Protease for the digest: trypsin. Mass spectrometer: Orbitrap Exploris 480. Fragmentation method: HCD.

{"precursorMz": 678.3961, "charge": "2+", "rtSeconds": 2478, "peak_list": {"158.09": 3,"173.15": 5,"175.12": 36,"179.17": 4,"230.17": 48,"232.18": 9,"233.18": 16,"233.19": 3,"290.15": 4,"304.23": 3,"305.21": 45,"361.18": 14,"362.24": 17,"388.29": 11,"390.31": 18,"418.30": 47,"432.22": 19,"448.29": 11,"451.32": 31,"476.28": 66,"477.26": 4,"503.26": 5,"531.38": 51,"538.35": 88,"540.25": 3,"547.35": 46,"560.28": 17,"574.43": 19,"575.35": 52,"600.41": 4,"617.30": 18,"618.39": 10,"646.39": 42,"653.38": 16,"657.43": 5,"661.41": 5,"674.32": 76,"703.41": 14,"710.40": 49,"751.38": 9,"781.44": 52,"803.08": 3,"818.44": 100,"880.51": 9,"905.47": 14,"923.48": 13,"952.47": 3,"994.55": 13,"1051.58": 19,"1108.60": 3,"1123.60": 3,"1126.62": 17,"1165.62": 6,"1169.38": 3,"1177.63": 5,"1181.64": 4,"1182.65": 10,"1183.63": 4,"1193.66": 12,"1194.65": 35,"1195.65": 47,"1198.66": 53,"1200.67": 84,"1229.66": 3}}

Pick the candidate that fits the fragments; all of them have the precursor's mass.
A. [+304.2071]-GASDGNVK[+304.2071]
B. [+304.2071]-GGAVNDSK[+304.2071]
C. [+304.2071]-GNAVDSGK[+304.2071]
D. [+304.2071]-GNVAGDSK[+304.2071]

(D)
Tally of matched b and y ions: 4 for A, 8 for B, 8 for C and 14 for D.

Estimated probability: 0.99
Assignments: 305.21 tag ion | 362.24 b1+ | 448.29 a2+ | 451.32 y1+ | 476.28 b2+ | 538.35 y2+ | 547.35 a3+ | 575.35 b3+ | 618.39 a4+ | 646.39 b4+ | 653.38 y3+ | 703.41 b5+ | 710.40 y4+ | 781.44 y5+ | 818.44 b6+ | 880.51 y6+ | 905.47 b7+ | 994.55 y7+